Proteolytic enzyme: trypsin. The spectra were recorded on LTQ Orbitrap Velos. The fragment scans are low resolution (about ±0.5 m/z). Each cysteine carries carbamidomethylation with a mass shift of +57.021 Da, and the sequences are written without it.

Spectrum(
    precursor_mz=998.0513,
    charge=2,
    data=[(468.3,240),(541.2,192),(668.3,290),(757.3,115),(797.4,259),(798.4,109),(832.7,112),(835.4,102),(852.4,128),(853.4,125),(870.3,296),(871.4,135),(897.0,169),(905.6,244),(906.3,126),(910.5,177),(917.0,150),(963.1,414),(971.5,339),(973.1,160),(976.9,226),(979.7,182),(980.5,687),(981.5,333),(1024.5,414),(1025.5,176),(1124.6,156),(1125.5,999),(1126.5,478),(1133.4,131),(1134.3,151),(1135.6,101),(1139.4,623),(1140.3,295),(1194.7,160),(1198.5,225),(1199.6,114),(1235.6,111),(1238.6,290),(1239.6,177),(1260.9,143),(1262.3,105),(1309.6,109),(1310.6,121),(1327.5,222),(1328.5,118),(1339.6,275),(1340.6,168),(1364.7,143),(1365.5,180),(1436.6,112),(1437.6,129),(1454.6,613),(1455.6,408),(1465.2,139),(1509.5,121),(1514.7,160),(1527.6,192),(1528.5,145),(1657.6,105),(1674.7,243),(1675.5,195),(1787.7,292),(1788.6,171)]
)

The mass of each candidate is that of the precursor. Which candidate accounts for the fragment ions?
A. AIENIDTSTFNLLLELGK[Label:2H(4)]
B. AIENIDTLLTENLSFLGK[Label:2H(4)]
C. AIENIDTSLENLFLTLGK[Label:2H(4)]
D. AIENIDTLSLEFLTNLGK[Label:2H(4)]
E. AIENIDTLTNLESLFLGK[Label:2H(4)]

Option E. The counts of b and y ions that match are 8 for A, 14 for B, 8 for C, 11 for D and 19 for E.

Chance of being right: 99%
Peak assignments: 468.3: y4+, 668.3: y6+, 797.4: y7+, 910.5: y8+, 1024.5: y9+, 1125.5: y10+, 1238.6: y11+, 1339.6: y12+, 1454.6: y13+, 541.2: b5+, 757.3: b7+, 870.3: b8+, 971.5: b9+, 1198.5: b11+, 1327.5: b12+, 1527.6: b14+, 1674.7: b15+, 1787.7: b16+, 1437.6: y13-NH3+, 852.4: b8-H2O+, 1309.6: b12-H2O+, 1310.6: b12-NH3+, 1509.5: b14-H2O+, 798.4: y7+ iso1, 871.4: b8+ iso1, 1025.5: y9+ iso1, 1126.5: y10+ iso1, 1199.6: b11+ iso1, 1239.6: y11+ iso1, 1328.5: b12+ iso1, 1340.6: y12+ iso1, 1455.6: y13+ iso1, 1528.5: b14+ iso1, 1675.5: b15+ iso1, 1788.6: b16+ iso1